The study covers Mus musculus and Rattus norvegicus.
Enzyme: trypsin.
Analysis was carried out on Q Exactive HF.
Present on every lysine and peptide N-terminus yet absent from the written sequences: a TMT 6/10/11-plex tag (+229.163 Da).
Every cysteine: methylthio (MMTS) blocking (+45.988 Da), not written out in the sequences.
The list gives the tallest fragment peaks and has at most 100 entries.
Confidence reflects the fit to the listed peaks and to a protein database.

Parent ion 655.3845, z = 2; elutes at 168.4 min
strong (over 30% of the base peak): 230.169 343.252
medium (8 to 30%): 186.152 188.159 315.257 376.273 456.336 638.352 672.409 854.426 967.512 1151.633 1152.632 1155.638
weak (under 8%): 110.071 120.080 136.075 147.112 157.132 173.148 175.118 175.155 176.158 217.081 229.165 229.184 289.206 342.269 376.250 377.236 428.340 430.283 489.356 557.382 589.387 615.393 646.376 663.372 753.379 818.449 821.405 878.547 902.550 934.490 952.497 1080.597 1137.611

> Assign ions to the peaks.
y1 = 376.273, y2 = 489.356, y3 = 638.352, y4 = 753.379, y5 = 854.426, y6 = 967.512, b1 = 343.252, b2 = 456.336, b3 = 557.382, b4 = 672.409, b5 = 821.405, b6 = 934.490, a1 = 315.257, a2 = 428.340, precursor-H2O++ = 646.376, int(TD) = 217.081, intact tag = 230.169

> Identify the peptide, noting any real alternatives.
  LLTDCLK - 99%

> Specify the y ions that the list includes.
y1, y2, y3, y4, y5 and y6.